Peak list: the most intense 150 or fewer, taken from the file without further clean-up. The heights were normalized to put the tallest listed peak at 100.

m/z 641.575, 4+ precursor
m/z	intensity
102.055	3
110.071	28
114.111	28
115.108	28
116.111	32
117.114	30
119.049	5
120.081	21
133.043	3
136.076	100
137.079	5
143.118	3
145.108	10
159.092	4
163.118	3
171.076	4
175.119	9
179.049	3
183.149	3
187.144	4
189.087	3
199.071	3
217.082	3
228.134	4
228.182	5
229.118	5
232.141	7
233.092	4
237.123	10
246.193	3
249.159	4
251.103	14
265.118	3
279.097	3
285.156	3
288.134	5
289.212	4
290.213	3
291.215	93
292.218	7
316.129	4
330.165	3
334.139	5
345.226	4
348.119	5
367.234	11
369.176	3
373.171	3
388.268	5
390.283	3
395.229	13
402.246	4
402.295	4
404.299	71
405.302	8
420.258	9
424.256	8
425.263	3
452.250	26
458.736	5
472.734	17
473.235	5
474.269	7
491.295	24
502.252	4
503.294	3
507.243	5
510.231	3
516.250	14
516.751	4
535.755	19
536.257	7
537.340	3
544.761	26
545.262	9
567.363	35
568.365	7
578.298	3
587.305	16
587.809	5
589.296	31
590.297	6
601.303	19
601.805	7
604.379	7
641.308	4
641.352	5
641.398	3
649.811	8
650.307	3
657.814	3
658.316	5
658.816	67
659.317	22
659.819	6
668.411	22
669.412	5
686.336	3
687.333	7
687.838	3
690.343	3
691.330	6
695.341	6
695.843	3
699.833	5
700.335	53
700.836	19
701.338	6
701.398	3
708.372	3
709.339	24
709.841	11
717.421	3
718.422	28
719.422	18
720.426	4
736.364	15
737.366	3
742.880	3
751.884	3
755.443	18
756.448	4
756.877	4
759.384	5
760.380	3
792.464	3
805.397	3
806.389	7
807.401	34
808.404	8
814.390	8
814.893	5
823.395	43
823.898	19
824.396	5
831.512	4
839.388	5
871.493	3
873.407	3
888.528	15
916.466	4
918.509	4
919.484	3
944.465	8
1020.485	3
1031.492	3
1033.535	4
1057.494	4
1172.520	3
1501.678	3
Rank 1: [iTRAQ4plex]-SLEDFAHSGIDTIDYSTYLK[iTRAQ4plex]
How sure: almost certain, 99%
Backbone bonds with an ion: 19 of 19 | Protein match: Prominin-1 (Prom1, O54990) | Species: Mus musculus | Measured neutral mass: 2562.271 Da
What each peak is:
102.055  imm(E)
110.071  imm(H)
114.111  tag reporter
115.108  tag reporter
116.111  tag reporter
117.114  tag reporter
120.081  imm(F)
136.076  imm(Y)
137.079  imm(Y) M+1
145.108  cleaved tag
171.076  ST-H2O internal
189.087  ST internal
199.071  DT-H2O internal
217.082  DT internal
229.118  ID internal
232.141  b1
233.092  YS-H2O internal
237.123  TY-CO internal
251.103  YS internal
265.118  TY internal
279.097  DY internal
291.215  y1
292.218  y1 M+1
330.165  IDT internal
334.139  DFA internal
345.226  b2
373.171  SGID internal
404.299  y2
405.302  y2 M+1
472.734  b7++
473.235  b7++ M+1
474.269  b3
507.243  b8-H2O++
516.250  b8++
516.751  b8++ M+1
535.755  b9-H2O++
536.257  b9-H2O++ M+1
544.761  b9++
545.262  b9++ M+1
567.363  y3
568.365  y3 M+1
589.296  b4
590.297  b4 M+1
601.303  b10++
601.805  b10++ M+1
649.811  b11-H2O++
650.307  b11-H2O++ M+1
658.816  b11++
659.317  b11++ M+1
659.819  b11++ M+2
668.411  y4
669.412  y4 M+1
700.335  b12-H2O++
700.836  b12-H2O++ M+1
701.338  b12-H2O++ M+2
708.372  a5
709.339  b12++
709.841  b12++ M+1
736.364  b5
737.366  b5 M+1
755.443  y5
756.448  y5 M+1
756.877  b13-H2O++
807.401  b6
808.404  b6 M+1
814.390  b14-H2O++
814.893  b14-H2O++ M+1
823.395  b14++
823.898  b14++ M+1
824.396  b14++ M+2
916.466  a7
918.509  y6
944.465  b7
1031.492  b8
1033.535  y7

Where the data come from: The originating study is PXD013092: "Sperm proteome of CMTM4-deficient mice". Sample species: Mus musculus. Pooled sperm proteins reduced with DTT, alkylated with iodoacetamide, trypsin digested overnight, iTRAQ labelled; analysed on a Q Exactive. Enzymatic digestion was performed using trypsin. MS instrument: Q Exactive.